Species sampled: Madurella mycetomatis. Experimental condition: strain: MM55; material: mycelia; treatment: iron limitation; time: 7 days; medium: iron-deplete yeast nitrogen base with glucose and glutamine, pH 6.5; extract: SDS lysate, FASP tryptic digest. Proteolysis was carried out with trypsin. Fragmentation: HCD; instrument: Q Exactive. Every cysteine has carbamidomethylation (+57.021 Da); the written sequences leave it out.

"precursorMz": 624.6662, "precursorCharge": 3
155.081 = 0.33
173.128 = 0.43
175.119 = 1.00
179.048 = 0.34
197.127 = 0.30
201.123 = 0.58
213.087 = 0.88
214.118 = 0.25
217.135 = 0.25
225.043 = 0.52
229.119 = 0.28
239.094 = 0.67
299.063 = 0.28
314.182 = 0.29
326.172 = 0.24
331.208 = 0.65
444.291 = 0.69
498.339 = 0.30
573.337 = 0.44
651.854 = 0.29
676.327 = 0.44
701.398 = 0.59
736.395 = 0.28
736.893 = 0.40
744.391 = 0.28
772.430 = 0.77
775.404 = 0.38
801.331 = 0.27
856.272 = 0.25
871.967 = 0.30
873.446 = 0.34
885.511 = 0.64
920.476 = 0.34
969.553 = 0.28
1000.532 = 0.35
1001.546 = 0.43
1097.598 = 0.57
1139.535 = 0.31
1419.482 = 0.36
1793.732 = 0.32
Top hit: KFDVDAVPDLAQELGVR
Certainty: 0.99
Modified residues: none
Formula: C83H134N22O27
Monoisotopic mass: 1870.9789 Da
Matched intensity: 54%
Bonds covered: 10 of 16
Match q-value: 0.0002
Source protein: Thioredoxin (MMYC01_201612, A0A175WBW5)
Protein positions: 57-73
Neutral mass: 1870.977 Da
Order taken from the database: K1-A6, G15-V16
What each peak is: 175.119: y1; 197.127: VP internal; 201.123: DL-28 internal; 213.087: PD internal; 229.119: DL internal; 314.182: y3-17; 326.172: PDL internal; 331.208: y3; 444.291: y4; 573.337: y5; 676.327: b6; 701.398: y6; 772.430: y7; 775.404: b7; 885.511: y8; 1000.532: y9; 1097.598: y10